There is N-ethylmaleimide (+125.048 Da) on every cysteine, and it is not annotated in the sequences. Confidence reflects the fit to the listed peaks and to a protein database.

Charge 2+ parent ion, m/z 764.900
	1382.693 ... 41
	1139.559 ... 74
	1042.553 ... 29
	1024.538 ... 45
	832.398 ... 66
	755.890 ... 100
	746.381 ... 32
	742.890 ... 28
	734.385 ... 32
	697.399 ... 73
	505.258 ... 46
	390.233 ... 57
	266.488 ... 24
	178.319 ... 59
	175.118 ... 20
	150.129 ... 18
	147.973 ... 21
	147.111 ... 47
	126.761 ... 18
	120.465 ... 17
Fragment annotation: {"755.890": "precursor-H2O++", "1139.559": "b(11)", "697.399": "b(7)", "832.398": "y(8)", "390.233": "y(4)", "147.111": "y(1)", "505.258": "y(5)", "1024.538": "b(10)", "1382.693": "b(14)"}
Interpretation: TRAPVTAPTEN(deam)GSVK (strong, 90%)
Formula: C64H109N19O24 | Theoretical neutral mass: 1527.7893 Da | Matched intensity: 65% | Precursor neutral mass: 1527.785 Da | Order taken from the database: T1-A7, P8-E10, G12-V14

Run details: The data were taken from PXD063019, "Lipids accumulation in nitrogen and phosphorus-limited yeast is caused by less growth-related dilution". The study covers Yarrowia lipolytica and Rhodotorula toruloides. Experimental condition: strain: IFO0880; material: cells; method: label-free data-dependent acquisition, Orbitrap Fusion Lumos. The enzyme used for digestion was trypsin. The experiment used HCD for fragmentation.